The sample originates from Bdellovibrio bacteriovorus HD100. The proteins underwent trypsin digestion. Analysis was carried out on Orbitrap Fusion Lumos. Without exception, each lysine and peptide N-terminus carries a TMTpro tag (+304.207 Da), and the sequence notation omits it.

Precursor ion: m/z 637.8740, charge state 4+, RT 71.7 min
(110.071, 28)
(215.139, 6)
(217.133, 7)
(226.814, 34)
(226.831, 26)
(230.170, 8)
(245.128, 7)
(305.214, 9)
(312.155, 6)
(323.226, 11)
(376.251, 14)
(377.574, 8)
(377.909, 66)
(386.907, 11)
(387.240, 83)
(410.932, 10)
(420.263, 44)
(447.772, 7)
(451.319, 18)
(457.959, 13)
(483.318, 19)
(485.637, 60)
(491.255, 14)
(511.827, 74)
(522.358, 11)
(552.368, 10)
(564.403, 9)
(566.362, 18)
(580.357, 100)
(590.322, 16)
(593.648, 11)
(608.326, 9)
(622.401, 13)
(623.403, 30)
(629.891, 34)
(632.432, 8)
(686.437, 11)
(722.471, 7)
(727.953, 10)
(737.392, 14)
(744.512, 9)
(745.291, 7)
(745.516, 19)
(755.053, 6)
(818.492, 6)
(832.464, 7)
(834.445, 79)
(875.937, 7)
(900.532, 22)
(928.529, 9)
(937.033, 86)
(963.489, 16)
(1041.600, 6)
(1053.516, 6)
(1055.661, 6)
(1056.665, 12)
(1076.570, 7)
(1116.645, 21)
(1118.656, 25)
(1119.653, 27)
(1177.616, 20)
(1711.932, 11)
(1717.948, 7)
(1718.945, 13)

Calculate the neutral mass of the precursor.
M = (m/z − 1.00728) × 4 = 2547.467 Da.

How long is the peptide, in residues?
Residues: 18.

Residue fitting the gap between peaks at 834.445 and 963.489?
The difference is 129.044, which corresponds to glutamate (E), residue mass 129.043.

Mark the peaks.
580.357 b5++, 387.240 b5+++, 834.445 y8, 511.827 b4++, 420.263 b6+++, 629.891 b6++, 110.071 immonium H, 1177.616 y11, 483.318 b3++, 963.489 y9, 590.322 y6, 491.255 y5, 737.392 y7, 457.959 b7+++, 686.437 b7++, 727.953 b8-H2O++, 305.214 whole tag, 217.133 internal-PF-CO, 1076.570 y10, 245.128 internal-PF, 215.139 internal-IT

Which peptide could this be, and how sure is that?
LKDGHVITIEPFVSTGAR [99%]

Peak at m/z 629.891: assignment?
That peak, m/z 629.891, is b6++: the first 6 residues (LKDGHV), charge 2+.

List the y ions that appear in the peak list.
y5, y6, y7, y8, y9, y10 and y11.

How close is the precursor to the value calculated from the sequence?
From the calculated m/z, 637.8740, an error of 0.0 ppm follows.

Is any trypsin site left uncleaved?
1 (after K2).